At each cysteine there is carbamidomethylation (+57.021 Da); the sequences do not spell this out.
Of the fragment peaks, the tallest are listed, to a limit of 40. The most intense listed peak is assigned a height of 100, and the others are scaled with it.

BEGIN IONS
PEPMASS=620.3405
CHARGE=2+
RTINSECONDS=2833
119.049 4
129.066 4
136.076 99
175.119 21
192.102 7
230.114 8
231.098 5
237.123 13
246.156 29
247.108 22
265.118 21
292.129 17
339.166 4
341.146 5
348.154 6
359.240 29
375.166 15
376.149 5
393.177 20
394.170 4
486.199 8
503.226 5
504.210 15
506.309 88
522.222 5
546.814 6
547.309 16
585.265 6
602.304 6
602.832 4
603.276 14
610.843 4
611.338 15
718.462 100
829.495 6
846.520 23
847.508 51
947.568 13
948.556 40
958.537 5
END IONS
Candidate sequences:
1. GAYTQ(deam)VIFLAR: near certain, 98%
Formula: C58H90N14O16; Theoretical neutral mass: 1238.6659 Da; Share of listed intensity explained: 83%; Source protein: Lysosomal alpha-glucosidase (GAA, P10253); Location: 871-881; Taxon: Homo sapiens; Neutral mass: 1238.666 Da; Order not fixed by the main ion series: G1-A2, V6-I7
Annotated peaks: 175.119 is y_1, 246.156 is y_2, 359.240 is y_3, 506.309 is y_4, 718.462 is y_6, 847.508 is y_7, 948.556 is y_8, 129.066 is b_2, 292.129 is b_3, 393.177 is b_4, 522.222 is b_5, 547.309 is y_9-18^2, 375.166 is b_4-18, 504.210 is b_5-18, 603.276 is b_6-18, 611.338 is precursor-18^2, 231.098 is int TQ(deam), 237.123 is int YT-28, 247.108 is int YT-18, 265.118 is int YT, 136.076 is imm(Y)

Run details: The sample material stems from Homo sapiens. The enzyme used for digestion was trypsin. Fragmentation | HCD.